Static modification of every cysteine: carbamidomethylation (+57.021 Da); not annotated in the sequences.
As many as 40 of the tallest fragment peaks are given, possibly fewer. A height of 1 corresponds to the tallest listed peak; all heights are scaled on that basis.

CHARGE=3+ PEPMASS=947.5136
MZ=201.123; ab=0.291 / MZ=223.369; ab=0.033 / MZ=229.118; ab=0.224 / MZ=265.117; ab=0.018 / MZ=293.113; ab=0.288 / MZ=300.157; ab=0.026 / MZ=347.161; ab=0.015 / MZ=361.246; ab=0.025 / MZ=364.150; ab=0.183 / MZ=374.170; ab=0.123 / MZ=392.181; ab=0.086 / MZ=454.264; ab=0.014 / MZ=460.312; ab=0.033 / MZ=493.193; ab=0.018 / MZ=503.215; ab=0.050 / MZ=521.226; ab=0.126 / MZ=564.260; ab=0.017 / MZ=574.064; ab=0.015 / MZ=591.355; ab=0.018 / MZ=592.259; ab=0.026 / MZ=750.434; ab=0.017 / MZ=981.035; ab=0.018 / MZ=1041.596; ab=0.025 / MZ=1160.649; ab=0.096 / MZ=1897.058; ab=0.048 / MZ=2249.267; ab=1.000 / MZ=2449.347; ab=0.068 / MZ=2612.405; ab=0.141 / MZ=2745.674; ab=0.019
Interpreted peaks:
- a2, 201.123
- b2, 229.118
- int(YE-CO), 265.117
- int(YE), 293.113
- y3, 361.246
- int(YEA), 364.150
- b3-H2O, 374.170
- b3, 392.181
- int(PAALT), 454.264
- y4, 460.312
- b4-H2O, 503.215
- b4, 521.226
- y5, 591.355
- b5, 592.259
- y21++, 1160.649
- y16, 1897.058
- y20, 2249.267
- y22, 2449.347
- y23, 2612.405
Shortlist:
- EVYEAPAALTIIEAHRDLEKMVLTK: 0.90
Explained intensity: 93% | Bond coverage: 8 of 24 | From protein: Argininosuccinate synthase (argG, A0A060HL48)

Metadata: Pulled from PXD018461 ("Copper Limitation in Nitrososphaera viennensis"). The sample was taken from Nitrososphaera viennensis EN76. Experimental condition: strain: EN76; material: cells; treatment: copper limitation (TETA chelator); time: 13 days; extract: TRIzol protein extract. The sample was digested using trypsin. Source instrument: Q Exactive Plus. The software merged each recognised isotope cluster into one peak at charge 1.